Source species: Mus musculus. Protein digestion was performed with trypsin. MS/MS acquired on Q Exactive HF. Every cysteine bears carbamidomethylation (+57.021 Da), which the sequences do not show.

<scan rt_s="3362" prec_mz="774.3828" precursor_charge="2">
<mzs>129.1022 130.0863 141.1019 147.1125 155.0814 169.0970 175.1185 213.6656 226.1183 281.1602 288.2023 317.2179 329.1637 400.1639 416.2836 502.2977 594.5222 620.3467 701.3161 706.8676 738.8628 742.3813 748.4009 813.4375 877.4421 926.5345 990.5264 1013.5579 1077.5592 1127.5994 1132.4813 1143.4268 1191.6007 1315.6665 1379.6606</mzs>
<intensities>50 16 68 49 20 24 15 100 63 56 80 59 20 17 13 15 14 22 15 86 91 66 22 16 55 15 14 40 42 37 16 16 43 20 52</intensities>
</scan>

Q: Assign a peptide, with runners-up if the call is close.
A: APGMNSLEQGM[Oxidation]VGLK
Confidence: 0.99

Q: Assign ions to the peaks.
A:
  129.1022 y1-H2O
  130.0863 y1-NH3
  141.1019 a2
  147.1125 y1
  155.0814 internal-PG
  169.0970 b2
  226.1183 b3
  317.2179 y3
  400.1639 internal-PGMN
  416.2836 y4
  620.3467 y6
  706.8676 y14-CH4SO++
  738.8628 y14++
  742.3813 precursor-CH4SO++
  748.4009 y7
  877.4421 y8
  926.5345 y9-CH4SO
  990.5264 y9
  1013.5579 y10-CH4SO
  1077.5592 y10
  1127.5994 y11-CH4SO
  1132.4813 b11
  1191.6007 y11
  1315.6665 y13-CH4SO
  1379.6606 y13